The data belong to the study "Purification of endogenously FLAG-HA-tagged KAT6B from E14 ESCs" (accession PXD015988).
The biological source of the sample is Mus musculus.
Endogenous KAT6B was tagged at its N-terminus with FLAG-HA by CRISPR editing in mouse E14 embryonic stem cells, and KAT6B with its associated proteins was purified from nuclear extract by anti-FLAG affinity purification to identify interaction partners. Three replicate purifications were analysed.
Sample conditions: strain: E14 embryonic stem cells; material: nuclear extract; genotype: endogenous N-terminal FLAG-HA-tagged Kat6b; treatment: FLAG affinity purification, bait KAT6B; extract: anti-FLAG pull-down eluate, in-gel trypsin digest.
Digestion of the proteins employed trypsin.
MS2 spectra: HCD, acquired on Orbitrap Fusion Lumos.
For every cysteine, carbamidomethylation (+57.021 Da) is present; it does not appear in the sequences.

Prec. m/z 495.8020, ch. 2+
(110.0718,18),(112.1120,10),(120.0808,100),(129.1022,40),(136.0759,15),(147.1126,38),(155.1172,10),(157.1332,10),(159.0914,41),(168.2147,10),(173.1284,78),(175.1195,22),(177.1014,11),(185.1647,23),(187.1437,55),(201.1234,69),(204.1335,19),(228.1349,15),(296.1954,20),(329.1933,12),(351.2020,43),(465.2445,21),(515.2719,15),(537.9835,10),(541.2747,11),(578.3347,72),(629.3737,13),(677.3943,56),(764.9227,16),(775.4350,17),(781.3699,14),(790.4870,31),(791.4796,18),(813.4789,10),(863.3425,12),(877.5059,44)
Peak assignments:
* 147.11 = y(1) +K
* 204.13 = y(2) +G
* 351.20 = y(3) +F
* 465.24 = y(4) +N
* 578.33 = y(5) +L
* 677.39 = y(6) +V
* 790.49 = y(7) +L
* 877.51 = y(8) +S
* 201.12 = b(2) +LS
* 129.10 = y(1)-H2O
* 296.20 = b(3)-H2O
* 173.13 = a(2)
* 228.13 = LN internal
* 120.08 = imm. F
Call: LSLVLNFGK
Match confidence: 0.99
Other contenders: nothing close
Modified residues: none; Elemental formula: C47H79N11O12; Theoretical neutral mass: 989.5910 Da; Matched intensity: 63%; Bond coverage: 8 of 8; Protein: URB2 ribosome biogenesis 2 homolog (S. cerevisiae) (Urb2, E9Q7L1); Position in protein: 1017-1025; Observed mass: 989.589 Da; Residues whose order the peaks leave open: none